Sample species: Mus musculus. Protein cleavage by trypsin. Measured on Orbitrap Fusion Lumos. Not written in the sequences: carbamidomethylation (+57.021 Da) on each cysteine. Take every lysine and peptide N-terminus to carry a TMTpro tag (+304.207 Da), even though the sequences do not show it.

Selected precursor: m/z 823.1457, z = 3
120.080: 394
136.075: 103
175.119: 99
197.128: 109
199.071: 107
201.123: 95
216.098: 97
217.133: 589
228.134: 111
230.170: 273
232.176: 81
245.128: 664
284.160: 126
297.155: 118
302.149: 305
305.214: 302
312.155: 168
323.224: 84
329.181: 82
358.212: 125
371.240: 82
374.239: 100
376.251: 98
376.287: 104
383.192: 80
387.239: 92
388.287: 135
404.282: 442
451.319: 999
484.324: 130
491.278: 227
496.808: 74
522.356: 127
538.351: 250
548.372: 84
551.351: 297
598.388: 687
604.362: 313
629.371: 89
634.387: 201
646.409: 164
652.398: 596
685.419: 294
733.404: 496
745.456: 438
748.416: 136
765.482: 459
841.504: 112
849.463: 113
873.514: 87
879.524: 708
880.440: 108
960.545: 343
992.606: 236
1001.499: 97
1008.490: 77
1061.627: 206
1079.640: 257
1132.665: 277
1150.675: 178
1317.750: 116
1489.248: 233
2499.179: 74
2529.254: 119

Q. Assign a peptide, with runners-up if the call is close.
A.
1) VFTLNLSAPFISQFFK, 0.99

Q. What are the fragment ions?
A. [(120.080, "Imm-F"), (201.123, "internal LS"), (216.098, "internal SQ"), (217.133, "internal PF-CO"), (228.134, "internal LN"), (245.128, "internal PF"), (305.214, "cleaved tag"), (329.181, "internal TLN"), (358.212, "internal PFI"), (376.287, "a1"), (404.282, "b1"), (451.319, "y1"), (551.351, "b2"), (598.388, "y2"), (634.387, "b3-H2O"), (652.398, "b3"), (745.456, "y3"), (765.482, "b4"), (873.514, "y4"), (879.524, "b5"), (960.545, "y5"), (992.606, "b6"), (1061.627, "b7-H2O"), (1079.640, "b7"), (1132.665, "b8-H2O"), (1150.675, "b8"), (1317.750, "y8")]
Likely also present: VTNETLTLTFTVLQDIPVR, charge 3, m/z 822.14; its peaks: y1 175.119, y3 371.240, y4 484.324, b4 748.416, b5 849.463